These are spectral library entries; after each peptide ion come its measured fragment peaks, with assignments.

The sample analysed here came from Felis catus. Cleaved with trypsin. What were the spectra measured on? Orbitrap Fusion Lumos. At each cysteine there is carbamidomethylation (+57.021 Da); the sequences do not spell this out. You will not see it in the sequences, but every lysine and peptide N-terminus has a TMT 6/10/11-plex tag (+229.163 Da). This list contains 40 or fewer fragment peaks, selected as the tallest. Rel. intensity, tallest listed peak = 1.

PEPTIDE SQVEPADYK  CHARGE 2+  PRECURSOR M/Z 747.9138
106.116  0.09
150.541  0.08
155.125  0.10
173.149  0.14
178.238  0.26
183.044  0.09
185.209  0.09
209.897  0.10
214.622  0.10
225.035  0.10
230.169  1.00 intact tag
249.106  0.10
304.473  0.11
317.201  0.27 b1+
367.228  0.29
370.452  0.12
376.275  0.40 y1+
393.254  0.12
438.265  0.32
445.260  0.39 b2+
516.333  0.15 a3+
528.824  0.11
530.719  0.13
539.337  0.48 y2+
551.347  0.29
560.001  0.12
593.129  0.12
602.370  0.41
645.373  0.12 a4+
664.431  0.24
673.370  0.44 b4+
713.397  0.19
731.413  0.17
752.333  0.13
822.454  0.60 y5+
933.487  0.14 y6-H2O+
951.493  0.23 y6+
956.485  0.27 b7+
1092.451  0.12
1108.502  0.11
Est. probability: 99%

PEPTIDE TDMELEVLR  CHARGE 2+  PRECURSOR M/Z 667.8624
102.054  0.13 immonium E
110.071  0.13
120.080  0.13
136.075  0.14
158.092  0.15 y1-NH3+
175.118  0.61 y1+
230.169  0.85 intact tag
243.132  0.08 int EL
271.175  0.17 y2-NH3+
279.170  0.12
288.201  0.09 y2+
324.192  0.12
329.237  0.14
331.216  0.11 b1+
376.274  0.35
387.270  0.29 y3+
442.321  0.24
446.243  0.35 b2+
505.318  0.11
577.283  0.11 b3+
629.397  0.26 y5+
640.423  0.12
645.848  0.15
658.858  0.15 precursor-H2O++
678.330  0.17 a4+
706.325  0.66 b4+
758.436  0.09 y6+
765.431  0.13
791.414  0.12 a5+
814.521  0.19
819.408  0.35 b5+
889.477  0.64 y7+
920.451  0.18 a6+
948.450  1.00 b6+
1004.505  0.20 y8+
1047.518  0.47 b7+
1105.552  0.18
1160.581  0.12
1176.587  0.63
1180.596  0.45
Est. probability: 99%

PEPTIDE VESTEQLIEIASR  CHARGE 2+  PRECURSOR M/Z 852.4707
110.071  0.17
136.075  0.08
138.055  0.12
159.091  0.10
175.118  0.33 y1+
183.149  0.09
204.087  0.12
230.170  1.00 intact tag
245.124  0.10 y2-NH3+
248.180  0.12
288.202  0.09
301.243  0.22 a1+
329.238  0.34 b1+
376.275  0.36
430.286  0.08 a2+
446.272  0.20 y4+
458.281  0.26 b2+
508.776  0.15
544.331  0.09
545.312  0.09 b3+
546.381  0.25
565.319  0.09
596.344  0.09
650.363  0.09
775.402  0.25 b5+
789.480  0.28
843.463  0.19 precursor-H2O++
903.461  0.42 b6+
929.534  0.14 y8+
1016.547  0.32 b7+
1089.583  0.11
1129.630  0.15 b8+
1159.632  0.14 y10+
1246.664  0.29 y11+
1258.673  0.19 b9+
1375.705  0.41 y12+
1474.765  0.18
1545.810  0.25
1546.809  0.56
1549.812  0.11
Est. probability: 99%

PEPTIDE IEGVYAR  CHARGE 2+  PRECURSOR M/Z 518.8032
110.071  0.13
112.086  0.07 immonium R-NH3
114.066  0.07
136.075  0.31 immonium Y
158.092  0.20 y1-NH3+
175.118  0.74 y1+
188.159  0.07
229.129  0.18 y2-NH3+
230.169  0.87 intact tag
315.258  0.19 a1+
343.253  0.19 b1+
349.243  0.07
367.229  0.07
376.275  0.29
377.238  0.13
392.192  0.11 y3-NH3+
393.225  0.07
472.296  0.21 b2+
486.837  0.18
505.296  0.08
509.797  0.16 precursor-H2O++
529.317  0.34 b3+
532.364  0.14
565.308  0.40 y5+
600.390  0.24 a4+
628.385  0.95 b4+
644.343  0.09
660.423  0.16
694.350  0.47 y6+
763.452  0.09 a5+
791.447  0.80 b5+
807.434  0.16
807.497  0.07
834.491  0.07 a6+
861.444  0.09
862.482  0.27 b6+
864.456  0.08
878.471  0.79
880.523  0.29
882.478  1.00
Est. probability: 99%

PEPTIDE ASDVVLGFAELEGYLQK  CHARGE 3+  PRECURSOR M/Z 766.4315
120.080  0.45 immonium F
136.075  0.09 immonium Y
197.128  0.07
201.086  0.22 int AE
230.169  0.20 intact tag
243.133  0.07 int EL
270.144  0.11
296.159  0.11
311.170  0.06
314.170  0.19 int DVV
376.275  0.53 y1+
383.191  0.50
401.202  0.13 int SDVV
407.746  0.16
436.257  0.46
487.306  0.10 y2-NH3+
496.275  0.21
503.265  0.19 b3+
504.333  0.56 y2+
509.791  0.17
523.343  0.19
545.309  0.19
602.333  0.37 b4+
617.417  0.46 y3+
701.401  0.77 b5+
750.470  0.11
780.479  0.20 y4+
814.485  0.44 b6+
837.501  0.56 y5+
871.506  1.00 b7+
946.589  0.48
947.592  0.78
966.543  0.31 y6+
990.580  0.07 a8+
1017.627  0.09
1018.578  0.19 b8+
1018.615  0.17
1079.627  0.10 y7+
1089.610  0.16 b9+
1218.652  0.20 b10+
Est. probability: 99%

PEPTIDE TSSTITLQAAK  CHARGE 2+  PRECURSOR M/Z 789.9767
175.119  0.10
175.156  0.10
178.237  0.32
188.159  0.11
230.170  0.96 intact tag
275.081  0.13
301.242  0.14
331.217  0.15 b1+
376.275  0.37 y1+
389.250  0.19
447.310  0.17 y2+
504.284  0.11
505.282  0.11 b3+
518.349  0.20 y3+
596.284  0.10
606.330  0.34 b4+
623.288  0.13
646.410  0.25 y4+
692.342  0.18
703.444  0.10
719.413  0.29 b5+
757.872  1.00
757.937  0.25
759.490  0.16 y5+
780.972  0.14 precursor-H2O++
820.459  0.23 b6+
849.395  0.15
860.539  0.29 y6+
933.538  0.19 b7+
1019.991  0.28
1061.606  0.15 b8+
1090.508  0.12
1132.631  0.12 b9+
1248.735  0.13 y10+
1357.606  0.21
1420.822  0.15
1421.827  0.18
1422.823  0.19
1424.824  0.22
1575.964  0.10
Est. probability: 99%